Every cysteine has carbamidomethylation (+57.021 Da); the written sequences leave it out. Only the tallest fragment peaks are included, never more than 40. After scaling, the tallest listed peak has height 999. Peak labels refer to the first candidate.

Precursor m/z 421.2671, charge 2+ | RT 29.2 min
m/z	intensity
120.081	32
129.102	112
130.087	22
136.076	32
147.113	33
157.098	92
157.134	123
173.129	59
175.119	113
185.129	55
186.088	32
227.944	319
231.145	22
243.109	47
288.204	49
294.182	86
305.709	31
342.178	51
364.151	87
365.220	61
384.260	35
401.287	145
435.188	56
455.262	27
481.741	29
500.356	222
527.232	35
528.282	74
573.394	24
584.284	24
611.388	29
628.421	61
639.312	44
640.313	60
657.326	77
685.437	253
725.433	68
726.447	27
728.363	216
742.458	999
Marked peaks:
- y1, 175.119
- y2, 288.204
- y3, 401.287
- y4, 500.356
- y5, 628.421
- y6, 685.437
- y7, 742.458
- b2, 157.098
- b4, 342.178
- y3-NH3, 384.260
- y5-NH3, 611.388
- y7-NH3, 725.433
- a2, 129.102
- internal GQ, 186.088
- internal GGQ, 243.109
Leading candidate: VGGQVLLR
Confidence in the match: 99%
PTMs: none; Chemical formula: C37H68N12O10; Monoisotopic mass: 840.5181 Da; Error: +1.8 ppm; Share of listed intensity explained: 58%; Bond coverage: 7 of 7; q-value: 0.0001; Protein's organism: Heterocephalus glaber; Precursor neutral mass: 840.520 Da

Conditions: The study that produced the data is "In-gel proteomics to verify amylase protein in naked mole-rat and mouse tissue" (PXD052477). The study covers Mus musculus and Heterocephalus glaber. Sample details: extract: in-gel tryptic digest. The protease here was trypsin. Instrument used: Orbitrap Exploris 480. Fragmentation used: HCD.